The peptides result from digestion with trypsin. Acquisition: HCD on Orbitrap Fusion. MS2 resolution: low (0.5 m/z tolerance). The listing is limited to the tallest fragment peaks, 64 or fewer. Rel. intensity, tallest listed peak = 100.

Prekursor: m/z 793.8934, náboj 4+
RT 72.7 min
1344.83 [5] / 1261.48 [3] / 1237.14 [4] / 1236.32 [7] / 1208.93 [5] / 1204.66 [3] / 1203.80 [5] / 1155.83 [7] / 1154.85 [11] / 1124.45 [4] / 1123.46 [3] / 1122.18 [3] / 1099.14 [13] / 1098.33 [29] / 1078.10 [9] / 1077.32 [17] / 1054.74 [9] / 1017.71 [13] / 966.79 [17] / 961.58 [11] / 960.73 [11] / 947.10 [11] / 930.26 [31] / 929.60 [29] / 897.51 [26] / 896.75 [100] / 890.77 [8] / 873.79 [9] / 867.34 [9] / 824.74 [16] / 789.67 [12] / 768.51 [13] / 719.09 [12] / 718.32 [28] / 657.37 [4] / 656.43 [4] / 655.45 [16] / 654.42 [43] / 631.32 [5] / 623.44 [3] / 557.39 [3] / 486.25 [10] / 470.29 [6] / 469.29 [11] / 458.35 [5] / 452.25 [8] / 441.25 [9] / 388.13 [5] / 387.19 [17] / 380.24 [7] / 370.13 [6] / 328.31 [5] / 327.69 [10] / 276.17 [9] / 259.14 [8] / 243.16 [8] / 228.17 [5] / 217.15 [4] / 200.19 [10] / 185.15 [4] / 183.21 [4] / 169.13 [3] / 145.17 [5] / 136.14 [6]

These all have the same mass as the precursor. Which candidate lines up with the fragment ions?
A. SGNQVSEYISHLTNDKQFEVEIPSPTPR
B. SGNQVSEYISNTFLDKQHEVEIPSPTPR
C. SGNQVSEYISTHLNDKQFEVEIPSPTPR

Final answer: B, SGNQVSEYISNTFLDKQHEVEIPSPTPR. The matched b and y ions number 20 for A, 23 for B and 19 for C.

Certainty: very high
Peak identities: immonium Y 136.14 | b2+ 145.17 | b3+ 259.14 | y6++ 327.69 | b4-NH3+ 370.13 | b4+ 387.19 | b4+ M+1 388.13 | y4-H2O+ 452.25 | a5+ 458.35 | b5-NH3+ 469.29 | b5+ 486.25 | y5+ 557.39 | y11++ 631.32 | y6+ 654.42 | y6+ M+1 655.45 | precursor-H2O++++ 789.67 | y21+++ 824.74 | y15++ 873.79 | y8+ or y23+++ 896.75 | y24+++ 929.60 | y16++ 947.10 | b9-NH3+ 961.58 | y18++ 1054.74 | y19++ 1098.33 | y10+ 1124.45 | y20++ 1154.85 | b21++ 1203.80 | y21++ 1236.32